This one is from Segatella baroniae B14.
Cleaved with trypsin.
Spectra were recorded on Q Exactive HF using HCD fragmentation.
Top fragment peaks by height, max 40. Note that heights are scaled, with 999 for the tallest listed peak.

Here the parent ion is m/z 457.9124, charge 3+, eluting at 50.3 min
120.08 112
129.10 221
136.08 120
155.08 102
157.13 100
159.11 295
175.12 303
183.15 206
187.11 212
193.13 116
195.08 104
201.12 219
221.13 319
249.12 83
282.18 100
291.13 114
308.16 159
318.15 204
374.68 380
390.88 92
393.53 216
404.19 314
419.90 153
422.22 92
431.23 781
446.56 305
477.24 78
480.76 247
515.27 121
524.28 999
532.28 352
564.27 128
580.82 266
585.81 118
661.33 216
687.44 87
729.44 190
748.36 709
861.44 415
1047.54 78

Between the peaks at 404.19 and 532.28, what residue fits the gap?
That is a gap of 128.09, so it matches lysine (K) (residue mass 128.09).

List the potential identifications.
NPLSVLSEKNDR
Estimated confidence: very strong, 99%

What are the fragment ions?
- 175.12: y1
- 404.19: y3
- 532.28: y4
- 661.33: y5
- 748.36: y6
- 374.68: y6^2
- 861.44: y7
- 431.23: y7^2
- 480.76: y8^2
- 1047.54: y9
- 524.28: y9^2
- 580.82: y10^2
- 419.90: y11^3
- 422.22: y7-18^2
- 515.27: y9-18^2
- 195.08: b2-17
- 308.16: b3-17
- 159.11: int. SV-28
- 187.11: int. SV
- 201.12: int. LS